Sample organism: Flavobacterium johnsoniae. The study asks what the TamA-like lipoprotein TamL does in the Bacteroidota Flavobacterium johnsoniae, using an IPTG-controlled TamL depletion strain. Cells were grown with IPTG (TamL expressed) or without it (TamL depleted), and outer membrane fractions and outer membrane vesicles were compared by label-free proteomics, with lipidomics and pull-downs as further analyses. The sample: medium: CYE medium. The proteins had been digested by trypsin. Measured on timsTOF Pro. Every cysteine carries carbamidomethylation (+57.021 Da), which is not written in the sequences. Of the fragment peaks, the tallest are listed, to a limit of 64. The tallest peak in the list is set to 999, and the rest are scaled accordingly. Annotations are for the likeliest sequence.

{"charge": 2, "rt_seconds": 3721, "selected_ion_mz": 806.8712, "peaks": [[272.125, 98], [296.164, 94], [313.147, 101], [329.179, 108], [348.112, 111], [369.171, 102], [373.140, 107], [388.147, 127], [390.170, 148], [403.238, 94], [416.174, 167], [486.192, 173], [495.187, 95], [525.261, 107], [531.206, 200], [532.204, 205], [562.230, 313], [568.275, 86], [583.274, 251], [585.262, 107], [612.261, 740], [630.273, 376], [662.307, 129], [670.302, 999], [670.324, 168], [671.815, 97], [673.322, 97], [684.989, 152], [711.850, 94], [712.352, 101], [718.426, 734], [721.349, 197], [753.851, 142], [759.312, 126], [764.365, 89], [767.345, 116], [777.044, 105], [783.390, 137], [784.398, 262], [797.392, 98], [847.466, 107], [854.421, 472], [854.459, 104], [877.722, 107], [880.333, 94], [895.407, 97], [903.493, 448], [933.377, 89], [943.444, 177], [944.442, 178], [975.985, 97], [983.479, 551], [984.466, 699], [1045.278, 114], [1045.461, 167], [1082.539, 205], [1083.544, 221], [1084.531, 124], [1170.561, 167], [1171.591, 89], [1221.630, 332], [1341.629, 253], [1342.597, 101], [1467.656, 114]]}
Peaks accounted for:
mz,ion
583.274,y5
670.302,y6 +S
783.390,y7 +L
854.421,y8 +A
983.479,y9 +E
1082.539,y10 +V
1341.629,y13 +DGS
272.125,b3 +GDV
531.206,b6 +DGS
630.273,b7 +V
759.312,b8 +E
943.444,b10 +AL
662.307,y13-H2O++
711.850,y14-H2O++
612.261,b7-H2O
712.352,y14-H2O++ 13C
944.442,b10 13C
1083.544,y10 13C
Proposed sequence: GDVDGSVEALSDSFSK, probability 0.90
Modified residues: none
Chemical formula: C67H105N17O29
Calculated monoisotopic mass: 1611.7264 Da
Precursor error: +0.9 ppm
Bonds covered: 7 of 15
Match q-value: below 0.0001
Source protein: Translation initiation factor IF-2 (infB, A5FJF9)
Residues: 761-776
Organism: Flavobacterium johnsoniae
Order taken from the database: G1-V3, D4-S6, D12-K16